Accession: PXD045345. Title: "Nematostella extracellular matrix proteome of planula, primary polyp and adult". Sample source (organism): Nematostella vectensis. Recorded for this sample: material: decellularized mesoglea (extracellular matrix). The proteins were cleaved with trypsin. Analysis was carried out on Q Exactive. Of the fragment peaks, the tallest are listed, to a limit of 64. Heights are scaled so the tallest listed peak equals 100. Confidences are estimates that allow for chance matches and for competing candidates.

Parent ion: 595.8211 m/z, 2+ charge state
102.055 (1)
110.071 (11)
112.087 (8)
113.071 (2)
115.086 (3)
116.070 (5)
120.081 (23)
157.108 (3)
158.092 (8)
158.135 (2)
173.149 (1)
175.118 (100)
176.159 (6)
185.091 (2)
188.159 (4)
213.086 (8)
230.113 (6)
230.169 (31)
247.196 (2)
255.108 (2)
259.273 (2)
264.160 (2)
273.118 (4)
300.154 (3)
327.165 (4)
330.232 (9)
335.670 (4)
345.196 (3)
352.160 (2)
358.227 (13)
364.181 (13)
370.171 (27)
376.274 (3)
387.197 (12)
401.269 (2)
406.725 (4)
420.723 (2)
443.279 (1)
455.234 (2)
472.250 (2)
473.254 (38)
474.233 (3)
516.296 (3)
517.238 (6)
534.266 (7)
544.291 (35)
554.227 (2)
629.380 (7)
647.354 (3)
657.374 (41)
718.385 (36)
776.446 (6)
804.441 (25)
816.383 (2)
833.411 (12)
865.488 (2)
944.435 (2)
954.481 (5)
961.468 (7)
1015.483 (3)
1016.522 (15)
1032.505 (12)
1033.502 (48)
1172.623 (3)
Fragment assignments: 175.12: y1 +R; 387.20: y3 +PD; 534.27: y4 +F; 647.35: y5 +I; 718.39: y6 +A; 833.41: y7 +D; 358.23: b1 +(+229.16)-Q; 473.25: b2 +D; 544.29: b3 +A; 657.37: b4 +I; 804.44: b5 +F; 1016.52: b7 +PD; 157.11: y1-H2O; 158.09: y1-NH3; 273.12: y2-NH3; 370.17: y3-NH3; 517.24: y4-NH3; 816.38: y7-NH3; 330.23: a1; 516.30: a3; 629.38: a4; 776.45: a5; 185.09: internal PD-CO; 213.09: internal PD; 300.15: internal DAI; 112.09: imm(R-NH3); 120.08: imm(F); 230.17: whole tag
Shortlist:
#1 (+229.16)-QDAIFPDR (confidence 99%)
PTMs: a TMT 6/10/11-plex tag on the N-terminus
Elemental formula: C50[13C]4H84N13[15N]O16
Error: -1.5 ppm
Intensity explained: 73%
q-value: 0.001
From protein: Malate synthase (NEMVEDRAFT_v1g160432, A7RM90)
Organism: Nematostella vectensis
Neutral mass: 1189.628 Da
Order not shown by the fragments: P6-D7